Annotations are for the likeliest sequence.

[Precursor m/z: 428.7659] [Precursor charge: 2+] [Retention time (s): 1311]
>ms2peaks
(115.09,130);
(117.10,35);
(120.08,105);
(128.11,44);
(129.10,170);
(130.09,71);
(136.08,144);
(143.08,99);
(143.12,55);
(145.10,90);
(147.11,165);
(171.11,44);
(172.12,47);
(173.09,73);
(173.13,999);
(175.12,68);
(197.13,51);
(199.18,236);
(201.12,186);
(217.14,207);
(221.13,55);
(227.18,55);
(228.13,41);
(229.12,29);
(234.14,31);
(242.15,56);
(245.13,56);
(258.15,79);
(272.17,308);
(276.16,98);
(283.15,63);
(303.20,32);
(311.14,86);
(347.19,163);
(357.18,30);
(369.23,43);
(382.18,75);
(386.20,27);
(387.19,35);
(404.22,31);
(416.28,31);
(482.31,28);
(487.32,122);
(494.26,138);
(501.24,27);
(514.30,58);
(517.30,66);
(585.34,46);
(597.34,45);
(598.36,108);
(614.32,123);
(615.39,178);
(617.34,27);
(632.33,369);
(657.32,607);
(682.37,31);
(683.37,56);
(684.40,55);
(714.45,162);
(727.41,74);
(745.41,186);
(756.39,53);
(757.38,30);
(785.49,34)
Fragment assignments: [(115.09, "a2"), (129.10, "y1-H2O"), (130.09, "y1-NH3"), (143.08, "b2"), (147.11, "y1"), (242.15, "b3"), (303.20, "y3"), (416.28, "y4"), (487.32, "y5"), (598.36, "y6-NH3"), (615.39, "y6"), (714.45, "y7"), (785.49, "y8")]
Rank 1: AAVQALGVK (0.99)
Modifications: none | Monoisotopic mass: 855.5178 Da | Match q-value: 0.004 | From protein: Fatty acid CoA ligase Acsl3 (Acsl3, Q9CZW4) | Protein positions: 257-265 | Observed mass: 855.517 Da | Peptide ends: one end was not made by the enzyme | Order not fixed by the main ion series: G7-V8

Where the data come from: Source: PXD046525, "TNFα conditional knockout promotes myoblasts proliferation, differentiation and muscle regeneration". Organism of origin: Mus musculus. Recorded for this sample: material: primary myoblasts; genotype: floxed control (Tnf flox); time: 2 days differentiation; extract: nuclear protein fraction. The protein sample was treated with trypsin for digestion. The peptide ions were fragmented by HCD; the mass spectrometer was Orbitrap Exploris 480.